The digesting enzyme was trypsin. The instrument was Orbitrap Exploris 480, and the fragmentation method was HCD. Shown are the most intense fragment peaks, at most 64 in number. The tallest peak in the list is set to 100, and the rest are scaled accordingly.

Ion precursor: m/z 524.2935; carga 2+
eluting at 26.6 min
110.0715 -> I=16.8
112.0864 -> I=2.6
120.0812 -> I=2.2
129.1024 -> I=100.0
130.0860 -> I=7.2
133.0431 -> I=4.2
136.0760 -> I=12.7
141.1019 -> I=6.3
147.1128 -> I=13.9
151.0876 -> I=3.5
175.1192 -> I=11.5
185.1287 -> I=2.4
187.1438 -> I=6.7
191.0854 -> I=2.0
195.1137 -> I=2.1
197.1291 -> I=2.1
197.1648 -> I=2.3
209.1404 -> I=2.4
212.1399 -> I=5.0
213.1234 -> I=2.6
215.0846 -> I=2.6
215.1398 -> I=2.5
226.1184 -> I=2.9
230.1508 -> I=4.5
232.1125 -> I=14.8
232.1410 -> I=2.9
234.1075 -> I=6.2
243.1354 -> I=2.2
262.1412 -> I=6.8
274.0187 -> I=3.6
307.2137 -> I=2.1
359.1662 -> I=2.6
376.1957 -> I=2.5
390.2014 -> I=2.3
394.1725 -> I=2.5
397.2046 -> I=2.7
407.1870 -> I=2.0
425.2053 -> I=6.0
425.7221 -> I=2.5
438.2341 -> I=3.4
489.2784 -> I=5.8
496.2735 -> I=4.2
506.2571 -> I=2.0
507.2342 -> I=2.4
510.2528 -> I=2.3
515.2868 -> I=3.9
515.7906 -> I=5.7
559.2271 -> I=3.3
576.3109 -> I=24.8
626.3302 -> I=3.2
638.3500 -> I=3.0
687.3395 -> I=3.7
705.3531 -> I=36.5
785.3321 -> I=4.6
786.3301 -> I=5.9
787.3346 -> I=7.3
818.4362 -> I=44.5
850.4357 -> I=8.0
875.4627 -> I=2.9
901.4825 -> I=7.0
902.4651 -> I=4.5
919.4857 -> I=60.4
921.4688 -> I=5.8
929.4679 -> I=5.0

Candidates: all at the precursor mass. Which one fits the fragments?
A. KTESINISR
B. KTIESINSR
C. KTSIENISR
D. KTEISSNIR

Chosen: B (KTIESINSR).

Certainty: secure
Assignments:
ion	m/z
imm(R-NH3)	112.0864
y1	175.1192
internal TI-CO	187.1438
internal TI-H2O	197.1291
b2-H2O	212.1399
b2-NH3	213.1234
internal TI	215.1398
b2	230.1508
internal IE	243.1354
y3-NH3	359.1662
y3	376.1957
y4	489.2784
parent-H2O++	515.2868
y5	576.3109
y6-H2O	687.3395
y6	705.3531
y7	818.4362
y8-H2O	901.4825
y8-NH3	902.4651
y8	919.4857
Further peaks fit a co-eluting peptide: KAPDTVYQK, 2+, precursor 525.29. Ions: y1 147.1128, y3 438.2341, y5 638.3500, y7 850.4357, y8 921.4688